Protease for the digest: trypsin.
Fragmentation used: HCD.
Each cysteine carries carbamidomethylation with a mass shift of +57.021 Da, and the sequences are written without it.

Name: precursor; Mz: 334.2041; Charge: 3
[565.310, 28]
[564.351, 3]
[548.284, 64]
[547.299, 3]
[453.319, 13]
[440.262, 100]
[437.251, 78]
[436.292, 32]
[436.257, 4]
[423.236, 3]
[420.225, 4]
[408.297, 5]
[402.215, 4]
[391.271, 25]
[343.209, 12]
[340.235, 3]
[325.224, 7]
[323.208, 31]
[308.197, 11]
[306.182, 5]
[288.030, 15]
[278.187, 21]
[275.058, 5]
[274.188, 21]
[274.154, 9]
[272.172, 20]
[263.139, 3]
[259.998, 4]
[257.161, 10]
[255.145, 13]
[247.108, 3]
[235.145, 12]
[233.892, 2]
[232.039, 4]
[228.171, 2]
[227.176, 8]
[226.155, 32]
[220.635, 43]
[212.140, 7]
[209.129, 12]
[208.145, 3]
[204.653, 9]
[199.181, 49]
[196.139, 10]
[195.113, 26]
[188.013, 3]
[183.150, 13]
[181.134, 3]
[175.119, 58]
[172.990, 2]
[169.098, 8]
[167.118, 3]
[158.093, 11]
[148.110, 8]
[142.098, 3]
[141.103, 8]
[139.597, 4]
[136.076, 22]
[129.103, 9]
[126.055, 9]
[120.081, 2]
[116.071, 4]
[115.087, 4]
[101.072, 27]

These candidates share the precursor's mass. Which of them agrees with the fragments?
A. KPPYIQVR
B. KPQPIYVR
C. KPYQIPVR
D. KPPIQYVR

KPPIQYVR, labeled D. The number of matched b and y ions is 4 for A, 5 for B, 4 for C and 8 for D.

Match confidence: near certain
Fragment assignments: 175.119 (y1+ +R), 274.188 (y2+ +V), 437.251 (y3+ +Y), 565.310 (y4+ +Q), 226.155 (b2+ +KP), 323.208 (b3+ +P), 436.292 (b4+ +I), 564.351 (b5+ +Q), 158.093 (y1-NH3+), 257.161 (y2-NH3+), 420.225 (y3-NH3+), 547.299 (y4-H2O+), 548.284 (y4-NH3+), 208.145 (b2-H2O+), 209.129 (b2-NH3+), 306.182 (b3-NH3+), 408.297 (a4+), 167.118 (PP-CO internal), 195.113 (PP internal), 235.145 (YV-CO internal), 263.139 (YV internal), 308.197 (PPI internal), 436.257 (PPIQ internal), 101.072 (imm Q), 136.076 (imm Y)